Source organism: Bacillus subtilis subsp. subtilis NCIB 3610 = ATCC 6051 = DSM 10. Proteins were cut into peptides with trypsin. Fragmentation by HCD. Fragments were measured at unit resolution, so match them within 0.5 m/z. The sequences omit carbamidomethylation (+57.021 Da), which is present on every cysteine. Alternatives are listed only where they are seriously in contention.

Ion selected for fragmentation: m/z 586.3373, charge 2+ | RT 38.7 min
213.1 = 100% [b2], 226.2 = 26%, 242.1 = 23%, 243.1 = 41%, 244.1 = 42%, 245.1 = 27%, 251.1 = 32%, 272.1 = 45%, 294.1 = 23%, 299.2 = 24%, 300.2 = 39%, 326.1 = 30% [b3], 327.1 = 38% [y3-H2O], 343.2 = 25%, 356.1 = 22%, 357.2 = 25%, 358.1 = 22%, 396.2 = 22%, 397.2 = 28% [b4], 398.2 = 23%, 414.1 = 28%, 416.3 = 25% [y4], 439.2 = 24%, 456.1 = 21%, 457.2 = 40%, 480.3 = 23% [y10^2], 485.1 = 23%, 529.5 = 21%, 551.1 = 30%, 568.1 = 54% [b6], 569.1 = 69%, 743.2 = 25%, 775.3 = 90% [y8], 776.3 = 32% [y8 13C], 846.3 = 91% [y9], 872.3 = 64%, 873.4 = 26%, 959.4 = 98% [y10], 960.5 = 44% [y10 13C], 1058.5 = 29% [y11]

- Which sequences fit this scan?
  * LVLAGNGMAGIR, probability 99%

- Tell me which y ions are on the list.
  y4, y8, y9, y10 and y11.

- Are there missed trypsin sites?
  No site was missed.